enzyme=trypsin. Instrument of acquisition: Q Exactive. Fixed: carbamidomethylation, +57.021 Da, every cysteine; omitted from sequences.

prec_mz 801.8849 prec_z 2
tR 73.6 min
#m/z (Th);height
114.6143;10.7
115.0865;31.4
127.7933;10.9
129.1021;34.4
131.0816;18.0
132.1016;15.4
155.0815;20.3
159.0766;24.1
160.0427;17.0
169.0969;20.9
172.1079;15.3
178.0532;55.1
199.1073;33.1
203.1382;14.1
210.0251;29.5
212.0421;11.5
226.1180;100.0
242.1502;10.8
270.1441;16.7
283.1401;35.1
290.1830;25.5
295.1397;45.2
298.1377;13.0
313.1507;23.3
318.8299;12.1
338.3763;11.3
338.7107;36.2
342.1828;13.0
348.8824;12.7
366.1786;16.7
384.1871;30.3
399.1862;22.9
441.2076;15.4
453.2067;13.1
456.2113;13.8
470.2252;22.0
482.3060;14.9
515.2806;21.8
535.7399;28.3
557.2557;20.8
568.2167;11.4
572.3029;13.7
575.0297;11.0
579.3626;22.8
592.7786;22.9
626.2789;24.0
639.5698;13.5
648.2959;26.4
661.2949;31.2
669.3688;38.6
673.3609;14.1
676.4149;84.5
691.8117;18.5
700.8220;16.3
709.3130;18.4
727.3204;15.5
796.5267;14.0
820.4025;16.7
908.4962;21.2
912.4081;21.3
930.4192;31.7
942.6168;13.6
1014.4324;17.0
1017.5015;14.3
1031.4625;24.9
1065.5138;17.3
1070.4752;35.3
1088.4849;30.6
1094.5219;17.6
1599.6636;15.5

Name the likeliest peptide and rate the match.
{"TPAEASSTGQTGPQSAL": "firm, 99%"}

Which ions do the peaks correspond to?
PQS-H2O internal = 295.1397, b12-H2O = 1070.4752, GPQ internal = 283.1401, b2 = 199.1073, b10 = 930.4192, b12 = 1088.4849, QTGP internal = 384.1871, b11 = 1031.4625, b7-H2O = 626.2789, PQS internal = 313.1507, b4 = 399.1862, b5 = 470.2252, y5 = 515.2806, b10-H2O = 912.4081, b6 = 557.2557, b11-NH3 = 1014.4324, b3 = 270.1441, b8-H2O = 727.3204, y1 = 132.1016, y2 = 203.1382, PAEAS internal = 456.2113, y6 = 572.3029, PAE internal = 298.1377, a3 = 242.1502

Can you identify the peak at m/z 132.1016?
m/z 132.1016, ion y1, the last residue (L), charge 1+.

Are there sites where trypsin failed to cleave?
The peptide contains none.